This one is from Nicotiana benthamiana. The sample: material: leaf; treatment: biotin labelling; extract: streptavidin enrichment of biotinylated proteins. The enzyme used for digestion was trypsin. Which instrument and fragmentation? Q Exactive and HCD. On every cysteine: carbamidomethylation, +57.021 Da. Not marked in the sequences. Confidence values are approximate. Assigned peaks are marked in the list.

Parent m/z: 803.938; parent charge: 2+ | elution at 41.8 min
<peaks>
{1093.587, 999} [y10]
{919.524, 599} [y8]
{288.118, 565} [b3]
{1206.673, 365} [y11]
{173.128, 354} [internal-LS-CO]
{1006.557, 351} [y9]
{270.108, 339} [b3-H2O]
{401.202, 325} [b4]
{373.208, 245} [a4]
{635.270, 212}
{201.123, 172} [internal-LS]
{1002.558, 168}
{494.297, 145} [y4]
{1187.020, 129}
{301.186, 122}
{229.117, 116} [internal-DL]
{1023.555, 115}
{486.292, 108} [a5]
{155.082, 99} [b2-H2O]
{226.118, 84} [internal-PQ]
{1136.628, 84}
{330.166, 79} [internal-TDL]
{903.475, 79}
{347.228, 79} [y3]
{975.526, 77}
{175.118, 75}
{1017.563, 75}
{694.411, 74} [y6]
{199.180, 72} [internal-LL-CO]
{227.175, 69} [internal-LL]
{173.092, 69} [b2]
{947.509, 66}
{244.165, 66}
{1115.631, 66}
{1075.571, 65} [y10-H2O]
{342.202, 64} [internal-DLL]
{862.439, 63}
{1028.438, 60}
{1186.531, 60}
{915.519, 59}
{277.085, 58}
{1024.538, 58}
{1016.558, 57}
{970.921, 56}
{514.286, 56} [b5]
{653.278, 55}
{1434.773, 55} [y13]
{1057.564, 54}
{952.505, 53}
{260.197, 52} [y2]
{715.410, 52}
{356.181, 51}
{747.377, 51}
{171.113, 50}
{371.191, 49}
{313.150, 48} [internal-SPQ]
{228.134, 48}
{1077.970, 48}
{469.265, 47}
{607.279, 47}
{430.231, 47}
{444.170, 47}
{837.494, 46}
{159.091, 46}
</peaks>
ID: ATDLLSSPQSLFSLK 0.99
Elemental formula: C72H119N17O24; Matched intensity: 68%; Bond coverage: 10 of 14; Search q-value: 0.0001; Residues the ladder does not order: A1-T2, P8-Q9, S10-L11, L14-K15